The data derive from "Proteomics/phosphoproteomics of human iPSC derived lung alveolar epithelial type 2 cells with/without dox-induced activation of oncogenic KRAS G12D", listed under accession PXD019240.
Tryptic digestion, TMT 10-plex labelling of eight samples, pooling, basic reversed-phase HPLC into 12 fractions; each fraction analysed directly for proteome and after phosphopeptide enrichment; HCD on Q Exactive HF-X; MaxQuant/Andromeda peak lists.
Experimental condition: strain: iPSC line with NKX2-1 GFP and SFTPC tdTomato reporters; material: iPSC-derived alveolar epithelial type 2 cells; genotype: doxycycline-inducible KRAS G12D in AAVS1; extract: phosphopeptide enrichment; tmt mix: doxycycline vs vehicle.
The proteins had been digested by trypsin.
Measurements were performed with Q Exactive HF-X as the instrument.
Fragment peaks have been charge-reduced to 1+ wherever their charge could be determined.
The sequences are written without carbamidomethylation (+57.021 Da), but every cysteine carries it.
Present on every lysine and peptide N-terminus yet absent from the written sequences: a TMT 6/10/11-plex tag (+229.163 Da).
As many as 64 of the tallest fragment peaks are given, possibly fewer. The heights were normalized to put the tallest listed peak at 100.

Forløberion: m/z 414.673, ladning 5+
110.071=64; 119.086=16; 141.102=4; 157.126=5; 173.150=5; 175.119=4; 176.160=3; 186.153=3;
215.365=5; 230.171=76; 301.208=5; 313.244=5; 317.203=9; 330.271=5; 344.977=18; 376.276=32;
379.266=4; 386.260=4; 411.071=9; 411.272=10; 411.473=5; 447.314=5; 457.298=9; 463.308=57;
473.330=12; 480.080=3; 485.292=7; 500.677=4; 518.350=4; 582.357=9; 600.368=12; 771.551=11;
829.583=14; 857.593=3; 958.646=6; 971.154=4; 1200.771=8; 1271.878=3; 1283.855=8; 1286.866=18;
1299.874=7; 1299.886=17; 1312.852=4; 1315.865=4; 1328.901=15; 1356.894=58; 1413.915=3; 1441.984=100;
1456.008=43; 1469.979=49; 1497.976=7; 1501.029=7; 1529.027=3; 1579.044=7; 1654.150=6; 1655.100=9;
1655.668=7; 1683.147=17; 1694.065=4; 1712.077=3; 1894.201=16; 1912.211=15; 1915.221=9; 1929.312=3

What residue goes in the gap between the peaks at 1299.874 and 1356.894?
Measured gap 57.020 versus residue mass 57.021: a match to glycine (G).

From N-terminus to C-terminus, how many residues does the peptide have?
Peptide length = 11 residues.

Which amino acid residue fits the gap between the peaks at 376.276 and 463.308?
Subtraction gives 87.032, which matches the residue mass of serine (S) (87.032).

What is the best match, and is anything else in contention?
1. AIKNGKGLHSK 99%

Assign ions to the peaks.
110.071 immonium H, 230.171 whole tag, 301.208 b1, 376.276 y1, 411.071 parent-H2O^5, 411.272 parent-NH3^5, 411.473 parent-NH3^5 isotope, 463.308 y2, 582.357 y3-H2O, 600.368 y3, 771.551 b3, 1271.878 a6, 1299.874 b6, 1328.901 a7, 1356.894 b7, 1441.984 a8, 1469.979 b8, 1694.065 b10

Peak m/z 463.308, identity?
m/z 463.308 is assigned as y2, that is, the last 2 residues (SK), charge 1+.